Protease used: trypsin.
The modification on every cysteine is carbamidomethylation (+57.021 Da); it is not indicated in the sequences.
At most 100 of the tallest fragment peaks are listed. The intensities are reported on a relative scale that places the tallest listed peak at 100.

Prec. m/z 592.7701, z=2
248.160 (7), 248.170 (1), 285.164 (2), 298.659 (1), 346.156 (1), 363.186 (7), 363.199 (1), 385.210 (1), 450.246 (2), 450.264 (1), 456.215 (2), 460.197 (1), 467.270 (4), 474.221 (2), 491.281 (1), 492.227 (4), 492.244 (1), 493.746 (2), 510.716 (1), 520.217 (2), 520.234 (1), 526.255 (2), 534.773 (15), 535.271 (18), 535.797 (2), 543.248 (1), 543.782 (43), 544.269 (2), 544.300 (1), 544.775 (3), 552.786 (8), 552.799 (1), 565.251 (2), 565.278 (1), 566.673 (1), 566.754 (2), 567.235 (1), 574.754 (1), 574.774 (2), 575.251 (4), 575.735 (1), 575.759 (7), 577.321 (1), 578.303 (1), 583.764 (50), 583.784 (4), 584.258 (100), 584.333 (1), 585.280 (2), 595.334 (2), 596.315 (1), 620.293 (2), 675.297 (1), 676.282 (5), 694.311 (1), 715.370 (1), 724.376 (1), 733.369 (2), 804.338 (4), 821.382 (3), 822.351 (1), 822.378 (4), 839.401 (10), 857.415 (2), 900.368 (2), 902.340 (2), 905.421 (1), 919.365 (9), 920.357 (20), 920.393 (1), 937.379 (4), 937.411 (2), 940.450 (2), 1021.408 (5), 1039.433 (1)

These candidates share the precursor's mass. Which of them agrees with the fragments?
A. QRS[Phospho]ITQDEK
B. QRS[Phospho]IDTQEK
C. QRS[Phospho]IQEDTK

Option C.

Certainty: confident
Fragment annotation: y2 at 248.160; b2 at 285.164; y3-17 at 346.156; y3 at 363.186; b4-98 at 467.270; y4-18 at 474.221; y4 at 492.227; b8-18(2+) at 510.716; y8-17(2+) at 520.234; p-98(2+) at 543.782; b4 at 565.251; p-18(2+) at 583.764; p-17(2+) at 584.258; b5-98 at 595.334; y5 at 620.293; b5-18 at 675.297; b5-17 at 676.282; y6-18 at 715.370; b6-98 at 724.376; y6 at 733.369; b6-18 at 804.338; b6 at 822.351; b7-98 at 839.401; y7 at 900.368; b7-18 at 919.365; b7-17 at 920.357; b7 at 937.379; b8-98 at 940.450; b8-17 at 1021.408; y8-17 at 1039.433